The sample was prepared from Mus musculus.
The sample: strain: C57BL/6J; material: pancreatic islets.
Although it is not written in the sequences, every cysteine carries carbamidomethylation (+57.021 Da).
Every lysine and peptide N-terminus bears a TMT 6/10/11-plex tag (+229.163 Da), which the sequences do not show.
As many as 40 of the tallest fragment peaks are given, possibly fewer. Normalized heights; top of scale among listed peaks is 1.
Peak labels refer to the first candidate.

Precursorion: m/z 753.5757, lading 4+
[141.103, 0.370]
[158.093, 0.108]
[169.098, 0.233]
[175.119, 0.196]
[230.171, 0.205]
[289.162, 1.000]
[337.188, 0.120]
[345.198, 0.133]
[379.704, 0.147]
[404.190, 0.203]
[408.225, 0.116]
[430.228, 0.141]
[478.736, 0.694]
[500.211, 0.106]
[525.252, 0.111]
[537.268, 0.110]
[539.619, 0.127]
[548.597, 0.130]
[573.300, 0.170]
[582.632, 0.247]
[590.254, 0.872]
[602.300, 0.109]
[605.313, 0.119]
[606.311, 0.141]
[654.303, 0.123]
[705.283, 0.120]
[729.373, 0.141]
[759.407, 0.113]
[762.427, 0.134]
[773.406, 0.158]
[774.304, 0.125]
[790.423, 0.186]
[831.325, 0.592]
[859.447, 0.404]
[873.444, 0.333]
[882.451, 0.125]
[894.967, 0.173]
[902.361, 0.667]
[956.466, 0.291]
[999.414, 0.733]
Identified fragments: 175.119 (y1) | 289.162 (y3) | 404.190 (y4) | 590.254 (y6) | 705.283 (y7) | 345.198 (b1) | 602.300 (b4) | 379.704 (b5^2+) | 654.303 (b9^2+) | 548.597 (b13^3+) | 158.093 (y1-NH3) | 774.304 (y8-H3PO4) | 831.325 (y9-H3PO4) | 902.361 (y10-H3PO4) | 999.414 (y11-H3PO4) | 500.211 (y11-H3PO4^2+) | 956.466 (b7-H3PO4) | 478.736 (b7-H3PO4^2+) | 605.313 (b9-H3PO4^2+) | 773.406 (b13-H3PO4^2+) | 873.444 (b15-H3PO4^2+) | 141.103 (internal PA-CO) | 169.098 (internal PA) | 337.188 (internal PPAA) | 408.225 (internal PPAAA) | 537.268 (internal PPAAAE) | 230.171 (cleaved tag)
Match: DGAERES[Phospho]PRPPAAAEAPAGS[Phospho]DGEDGGR
Reliability: 99%
Modified residues: phosphorylation on S7 and phosphorylation on S20 | Calculated mass: 3010.2658 Da | Explained intensity: 79% | Protein match: La-related protein 1 (Larp1, Q6ZQ58) | Protein's organism: Mus musculus | Measured neutral mass: 3010.274 Da | Residues the ladder does not order: G2-E4, E6-R9, P10-A13, A14-S20, G22-E23